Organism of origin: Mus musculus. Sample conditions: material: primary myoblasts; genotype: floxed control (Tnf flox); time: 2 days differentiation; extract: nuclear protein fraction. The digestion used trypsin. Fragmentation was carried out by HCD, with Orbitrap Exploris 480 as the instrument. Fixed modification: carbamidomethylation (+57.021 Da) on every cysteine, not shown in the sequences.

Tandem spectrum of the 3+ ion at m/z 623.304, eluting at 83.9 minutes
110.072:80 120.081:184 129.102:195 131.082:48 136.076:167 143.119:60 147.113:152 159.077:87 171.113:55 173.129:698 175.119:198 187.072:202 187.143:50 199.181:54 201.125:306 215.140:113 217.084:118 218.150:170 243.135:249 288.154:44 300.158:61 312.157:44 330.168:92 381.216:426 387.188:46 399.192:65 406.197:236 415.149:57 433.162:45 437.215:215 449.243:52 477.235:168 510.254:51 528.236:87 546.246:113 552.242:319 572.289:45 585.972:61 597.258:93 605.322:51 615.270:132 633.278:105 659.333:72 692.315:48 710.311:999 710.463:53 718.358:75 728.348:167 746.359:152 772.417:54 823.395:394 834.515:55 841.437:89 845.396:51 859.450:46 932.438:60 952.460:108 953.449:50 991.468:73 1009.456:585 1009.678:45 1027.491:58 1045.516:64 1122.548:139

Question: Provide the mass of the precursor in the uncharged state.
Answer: 1866.890 Da, which is the difference m/z − 1.00728 multiplied by 3.

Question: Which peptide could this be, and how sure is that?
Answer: SLSESELIGELSADFDR, probability 0.99

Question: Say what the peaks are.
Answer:
mz,ion
120.081,imm F
131.082,int SA-CO
143.119,int IG-CO
159.077,int SA
171.113,int IG
173.129,a2+
175.119,y1+
187.072,int GE
201.125,b2+
215.140,int EL-CO
217.084,int SE
243.135,int EL
288.154,b3+
300.158,int IGE
312.157,int LSE-H2O
330.168,int LSE
387.188,int GELS
399.192,b4-H2O+
437.215,y3+
552.242,y4+
615.270,b6-H2O+
633.278,b6+
710.311,y6+
728.348,b7-H2O+
746.359,b7+
823.395,y7+
841.437,b8-H2O+
859.450,b8+
1009.456,y9+
1027.491,b10-H2O+
1045.516,b10+
1122.548,y10+

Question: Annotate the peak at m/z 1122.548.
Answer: Peak m/z 1122.548 -> y10+: the last 10 residues (IGELSADFDR), charge 1+.

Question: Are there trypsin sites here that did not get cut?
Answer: No, none.

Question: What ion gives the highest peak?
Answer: Ion: y6+. m/z: 710.311. Corresponds to the last 6 residues (SADFDR), charge 1+.